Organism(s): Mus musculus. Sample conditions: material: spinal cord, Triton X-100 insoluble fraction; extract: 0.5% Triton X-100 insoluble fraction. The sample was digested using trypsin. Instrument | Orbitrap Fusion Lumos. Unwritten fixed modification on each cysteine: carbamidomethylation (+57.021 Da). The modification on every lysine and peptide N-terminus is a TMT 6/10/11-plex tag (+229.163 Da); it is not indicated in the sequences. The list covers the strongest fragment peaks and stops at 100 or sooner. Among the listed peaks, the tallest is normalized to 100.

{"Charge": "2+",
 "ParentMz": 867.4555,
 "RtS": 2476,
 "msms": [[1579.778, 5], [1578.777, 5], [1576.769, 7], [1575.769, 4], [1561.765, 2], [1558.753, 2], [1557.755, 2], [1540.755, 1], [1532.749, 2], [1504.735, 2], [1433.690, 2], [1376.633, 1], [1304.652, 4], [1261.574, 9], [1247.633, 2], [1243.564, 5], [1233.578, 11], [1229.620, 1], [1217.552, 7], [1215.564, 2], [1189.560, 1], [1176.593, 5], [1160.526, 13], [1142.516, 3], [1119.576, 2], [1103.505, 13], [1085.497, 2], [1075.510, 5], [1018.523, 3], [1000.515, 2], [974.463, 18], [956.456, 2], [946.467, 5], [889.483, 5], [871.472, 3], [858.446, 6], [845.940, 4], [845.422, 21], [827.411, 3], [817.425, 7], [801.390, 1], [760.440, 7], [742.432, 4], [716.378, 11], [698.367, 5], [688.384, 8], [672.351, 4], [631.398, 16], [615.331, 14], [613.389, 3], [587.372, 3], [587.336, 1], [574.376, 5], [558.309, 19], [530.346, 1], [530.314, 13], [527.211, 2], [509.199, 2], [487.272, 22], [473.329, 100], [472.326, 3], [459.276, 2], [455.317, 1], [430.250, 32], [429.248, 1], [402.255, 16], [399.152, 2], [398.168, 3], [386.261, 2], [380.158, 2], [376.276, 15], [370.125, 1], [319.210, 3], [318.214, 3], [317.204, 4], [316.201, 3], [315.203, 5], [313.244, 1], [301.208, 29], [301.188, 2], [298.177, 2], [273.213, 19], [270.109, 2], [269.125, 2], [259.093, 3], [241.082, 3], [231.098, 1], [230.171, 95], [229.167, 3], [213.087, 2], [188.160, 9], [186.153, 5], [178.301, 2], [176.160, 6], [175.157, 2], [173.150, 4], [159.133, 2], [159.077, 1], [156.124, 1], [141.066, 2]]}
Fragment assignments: [(376.276, "y1 +K"), (473.329, "y2 +P"), (574.376, "y3 +T"), (631.398, "y4 +G"), (760.440, "y5 +E"), (889.483, "y6 +E"), (1018.523, "y7 +E"), (1119.576, "y8 +T"), (1176.593, "y9 +G"), (1247.633, "y10 +A"), (1304.652, "y11 +G"), (1433.690, "y12 +E"), (301.208, "b1 +A"), (430.250, "b2 +E"), (487.272, "b3 +G"), (558.309, "b4 +A"), (615.331, "b5 +G"), (716.378, "b6 +T"), (845.422, "b7 +E"), (974.463, "b8 +E"), (1103.505, "b9 +E"), (1160.526, "b10 +G"), (1261.574, "b11 +T"), (455.317, "y2-18"), (613.389, "y4-18"), (742.432, "y5-18"), (871.472, "y6-18"), (1000.515, "y7-18"), (1229.620, "y10-18"), (698.367, "b6-18"), (827.411, "b7-18"), (956.456, "b8-18"), (1085.497, "b9-18"), (1142.516, "b10-18"), (1243.564, "b11-18"), (273.213, "a1"), (402.255, "a2"), (459.276, "a3"), (530.314, "a4"), (587.336, "a5"), (688.384, "a6"), (817.425, "a7"), (946.467, "a8"), (1075.510, "a9"), (1233.578, "a11"), (858.446, "parent-18(2+)"), (141.066, "GT-18 internal"), (159.077, "GT internal"), (213.087, "TE-18 internal"), (231.098, "TE internal"), (241.082, "EE-18 internal"), (259.093, "EE internal"), (230.171, "tag ion")]
What it could be: {"AEGAGTEEEGTPK": "very high"}
PTMs: only the fixed ones; Theoretical neutral mass: 1732.8885 Da; Precursor error: +4.6 ppm; Share of listed intensity explained: 81%; Organism: Mus musculus; Measured neutral mass: 1732.896 Da